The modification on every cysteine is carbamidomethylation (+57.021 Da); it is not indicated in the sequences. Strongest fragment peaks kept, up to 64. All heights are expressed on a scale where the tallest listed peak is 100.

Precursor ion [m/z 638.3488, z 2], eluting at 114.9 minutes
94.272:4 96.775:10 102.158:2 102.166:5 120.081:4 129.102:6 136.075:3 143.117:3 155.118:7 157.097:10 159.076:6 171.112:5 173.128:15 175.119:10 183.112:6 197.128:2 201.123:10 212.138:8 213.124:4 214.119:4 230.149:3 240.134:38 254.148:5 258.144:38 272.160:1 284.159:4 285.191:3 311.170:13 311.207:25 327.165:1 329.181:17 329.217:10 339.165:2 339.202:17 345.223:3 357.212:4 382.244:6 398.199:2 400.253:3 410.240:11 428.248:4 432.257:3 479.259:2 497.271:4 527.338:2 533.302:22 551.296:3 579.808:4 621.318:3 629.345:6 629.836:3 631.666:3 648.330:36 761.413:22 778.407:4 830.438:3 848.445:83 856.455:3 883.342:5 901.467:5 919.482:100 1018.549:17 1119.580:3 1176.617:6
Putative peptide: VGTVASIDTSGIR (prob. 99%)
Error: +0.0 ppm | Cleavages seen: 11 of 12 | Neutral mass: 1274.683 Da | Peptide ends: one end was not made by the enzyme | Order not shown by the fragments: G11-I12
Explained peaks: a_2 at 129.102, VA-CO internal at 143.117, b_2 at 157.097, GT internal at 159.076, VA internal at 171.112, TV-CO internal at 173.128, y_1 at 175.119, TV-H2O internal at 183.112, TV internal at 201.123, a_3 at 230.149, b_3-H2O at 240.134, TVA-H2O internal at 254.148, b_3 at 258.144, TVA internal at 272.160, GTVA internal at 329.181, a_4 at 329.217, b_4-H2O at 339.202, y_3 at 345.223, b_4 at 357.212, a_5 at 400.253, b_5-H2O at 410.240, b_5 at 428.248, y_4 at 432.257, b_6-H2O at 497.271, y_5 at 533.302, y_11-H2O++ at 551.296, y_12-H2O++ at 579.808, parent-H2O++ at 629.345, parent-NH3++ at 629.836, y_6 at 648.330, y_7 at 761.413, y_8-H2O at 830.438, y_8 at 848.445, y_9-H2O at 901.467, y_9 at 919.482, y_10 at 1018.549, y_12 at 1176.617

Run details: Enzyme: trypsin. For these measurements the instrument was Q Exactive and fragmentation was done by HCD.